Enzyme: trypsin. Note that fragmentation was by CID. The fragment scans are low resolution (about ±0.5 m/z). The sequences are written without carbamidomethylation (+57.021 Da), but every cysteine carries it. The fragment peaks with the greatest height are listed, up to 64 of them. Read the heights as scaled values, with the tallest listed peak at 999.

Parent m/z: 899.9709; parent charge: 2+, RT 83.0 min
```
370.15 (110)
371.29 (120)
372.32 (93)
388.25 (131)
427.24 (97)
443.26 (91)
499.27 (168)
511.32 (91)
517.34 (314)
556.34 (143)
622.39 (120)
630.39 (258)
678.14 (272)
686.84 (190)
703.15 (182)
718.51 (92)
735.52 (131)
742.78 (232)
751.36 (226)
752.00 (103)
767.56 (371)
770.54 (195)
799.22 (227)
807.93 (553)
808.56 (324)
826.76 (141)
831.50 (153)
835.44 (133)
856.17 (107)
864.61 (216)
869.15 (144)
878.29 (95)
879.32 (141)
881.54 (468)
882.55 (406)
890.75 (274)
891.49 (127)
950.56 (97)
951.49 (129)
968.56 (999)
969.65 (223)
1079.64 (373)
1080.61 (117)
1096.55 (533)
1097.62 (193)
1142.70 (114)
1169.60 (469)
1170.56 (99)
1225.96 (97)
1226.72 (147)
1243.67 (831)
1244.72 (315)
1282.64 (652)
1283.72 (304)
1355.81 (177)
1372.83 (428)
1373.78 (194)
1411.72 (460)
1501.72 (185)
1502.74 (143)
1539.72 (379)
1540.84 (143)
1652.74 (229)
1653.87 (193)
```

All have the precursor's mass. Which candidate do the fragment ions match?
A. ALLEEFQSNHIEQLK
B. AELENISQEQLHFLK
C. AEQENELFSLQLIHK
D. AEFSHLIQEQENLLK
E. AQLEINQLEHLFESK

It's A: ALLEEFQSNHIEQLK.

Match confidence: 99%
Annotated peaks:
388.25 y3 +QLK
517.34 y4 +E
630.39 y5 +I
767.56 y6 +H
881.54 y7 +N
968.56 y8 +S
1096.55 y9 +Q
1243.67 y10 +F
622.39 y10^2
1372.83 y11 +E
686.84 y11^2
1501.72 y12 +E
751.36 y12^2
807.93 y13^2 +L
864.61 y14^2 +L
427.24 b4
556.34 b5 +E
831.50 b7 +FQ
1169.60 b10 +SNH
1282.64 b11 +I
1411.72 b12 +E
1539.72 b13 +Q
770.54 b13^2
1652.74 b14 +L
371.29 y3-17
499.27 y4-18
950.56 y8-18
951.49 y8-17
969.65 y8 13C
1097.62 y9 13C
1170.56 b10 13C
1244.72 y10 13C
1283.72 b11 13C
1373.78 y11 13C
1502.74 y12 13C
1540.84 b13 13C
1653.87 b14 13C